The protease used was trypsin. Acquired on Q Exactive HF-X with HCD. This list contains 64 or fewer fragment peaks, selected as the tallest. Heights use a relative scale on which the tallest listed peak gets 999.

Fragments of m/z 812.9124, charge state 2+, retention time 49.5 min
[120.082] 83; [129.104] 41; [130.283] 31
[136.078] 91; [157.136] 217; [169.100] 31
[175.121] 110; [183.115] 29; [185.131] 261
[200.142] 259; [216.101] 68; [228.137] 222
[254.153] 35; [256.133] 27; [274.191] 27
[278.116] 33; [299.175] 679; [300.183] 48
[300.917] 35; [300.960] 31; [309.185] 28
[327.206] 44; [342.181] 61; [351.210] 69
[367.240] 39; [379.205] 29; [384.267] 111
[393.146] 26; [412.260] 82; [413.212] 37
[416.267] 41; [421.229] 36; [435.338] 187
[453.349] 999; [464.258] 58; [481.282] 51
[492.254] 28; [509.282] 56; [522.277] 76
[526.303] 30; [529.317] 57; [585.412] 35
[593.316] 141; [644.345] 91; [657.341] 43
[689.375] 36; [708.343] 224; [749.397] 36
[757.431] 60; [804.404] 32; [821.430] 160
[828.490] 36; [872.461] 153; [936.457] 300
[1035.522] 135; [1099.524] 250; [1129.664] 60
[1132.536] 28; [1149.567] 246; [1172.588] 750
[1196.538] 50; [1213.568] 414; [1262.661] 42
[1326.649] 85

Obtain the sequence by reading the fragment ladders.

The precursor, m/z 812.9124 with charge state 2+, has neutral mass 1623.810 Da.

y series, read from the C-terminus, starting from water plus a proton (19.018):
y1 175.121: +156.103 = R
y2 274.191: +99.070 = V
y3 421.229: +147.038 = M(+15.99)
y4 522.277: +101.048 = T
y5 593.316: +71.039 = A
y6 708.343: +115.027 = D
y7 821.430: +113.087 = L/I
y8 936.457: +115.027 = D
y9 1099.524: +163.067 = Y
y10 1213.568: +114.044 = N
y11 1326.649: +113.081 = L/I
What remains between the final y ion and the whole peptide (MH+)? 298.17 = a stretch that the mass alone does not identify

Beginning at a proton (1.007), read the b ions from the N-terminus:
b2 185.131: +184.124 = maybe A + L/I; order not shown
b3 299.175: +114.044 = N
b4 412.260: +113.085 = L/I
b5 526.303: +114.043 = N
b6 689.375: +163.072 = Y
b7 804.404: +115.029 = D

These steps get as far as [184.124]NLNYDLDATM(ox)VR, leaving the gaps open. L is written for L/I.

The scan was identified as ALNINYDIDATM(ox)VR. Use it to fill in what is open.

184.124: AL, 184.121 by calculation
The peptide's calculated mass is 1623.793 Da.

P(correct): 99%
What each peak is: immonium Y at 136.078; a2 at 157.136; y1 at 175.121; b2 at 185.131; internal LN-CO at 200.142; internal LN at 228.137; y2 at 274.191; internal NY at 278.116; b3 at 299.175; internal NIN at 342.181; a4 at 384.267; internal NYD at 393.146; b4 at 412.260; y3 at 421.229; b5-NH3 at 509.282; y4 at 522.277; b5 at 526.303; y5-CH4SO at 529.317; y5 at 593.316; y6-CH4SO at 644.345; b6 at 689.375; y6 at 708.343; y7-CH4SO at 757.431; b7 at 804.404; y7 at 821.430; y8-CH4SO at 872.461; y8 at 936.457; y9-CH4SO at 1035.522; y9 at 1099.524; y10-CH4SO at 1149.567; y10-NH3 at 1196.538; y10 at 1213.568; y11-CH4SO at 1262.661; y11 at 1326.649